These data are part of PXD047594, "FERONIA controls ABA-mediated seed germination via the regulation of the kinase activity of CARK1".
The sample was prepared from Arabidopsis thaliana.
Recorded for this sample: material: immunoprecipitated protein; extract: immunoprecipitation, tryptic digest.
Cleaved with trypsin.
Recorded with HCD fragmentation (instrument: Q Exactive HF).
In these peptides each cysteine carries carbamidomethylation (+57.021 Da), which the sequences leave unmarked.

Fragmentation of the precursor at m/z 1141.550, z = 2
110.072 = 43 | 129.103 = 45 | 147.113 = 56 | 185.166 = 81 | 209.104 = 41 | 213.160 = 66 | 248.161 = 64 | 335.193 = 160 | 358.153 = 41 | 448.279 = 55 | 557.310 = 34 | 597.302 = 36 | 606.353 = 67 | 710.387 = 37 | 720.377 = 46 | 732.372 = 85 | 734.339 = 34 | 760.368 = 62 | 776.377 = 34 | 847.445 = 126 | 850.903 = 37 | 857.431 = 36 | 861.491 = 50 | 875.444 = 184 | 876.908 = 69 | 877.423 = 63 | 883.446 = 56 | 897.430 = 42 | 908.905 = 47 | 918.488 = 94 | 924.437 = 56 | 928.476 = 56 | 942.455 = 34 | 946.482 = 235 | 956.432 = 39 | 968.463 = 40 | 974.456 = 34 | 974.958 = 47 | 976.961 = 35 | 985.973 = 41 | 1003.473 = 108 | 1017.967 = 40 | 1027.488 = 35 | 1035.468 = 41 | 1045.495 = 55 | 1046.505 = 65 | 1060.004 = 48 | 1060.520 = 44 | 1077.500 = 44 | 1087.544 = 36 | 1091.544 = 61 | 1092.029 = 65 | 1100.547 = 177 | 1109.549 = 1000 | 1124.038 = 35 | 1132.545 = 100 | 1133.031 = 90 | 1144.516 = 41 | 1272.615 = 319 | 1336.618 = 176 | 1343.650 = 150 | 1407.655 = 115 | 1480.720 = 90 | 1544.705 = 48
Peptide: VLGTFGYHAPEYAM(ox)TGTLSTK with a sodium ion in place of a proton (+21.982 Da) (unlocalised) (0.90)
Protein's organism: Arabidopsis thaliana | Measured neutral mass: 2281.085 Da
Peak labels: 1109.549 precursor-64^2+ | 1272.615 y12-64 | 946.482 b9 | 875.444 b8 | 1336.618 y12 | 335.193 y3 | 1343.650 y13-64 | 847.445 a8 | 1407.655 y13 | 1003.473 y19-64^2+ | 1132.545 precursor-18^2+ | 918.488 a9 | 1133.031 precursor-17^2+ | 1480.720 y14-64 | 185.166 a2 | 606.353 y6 | 213.160 b2 | 248.161 y2 | 147.113 y1 | 924.437 y17-64^2+ | 928.476 b9-18 | 448.279 y4 | 1544.705 y14 | 974.958 b18^2+ isotope | 908.905 b17-18^2+ | 720.377 b7-18 | 129.103 y1-18 | 110.072 H immonium | 358.153 int. GYH | 1035.468 y19^2+ | 1017.967 b19^2+ | 956.432 y17^2+ | 857.431 b8-18 | 557.310 b6-18 | 974.456 b18^2+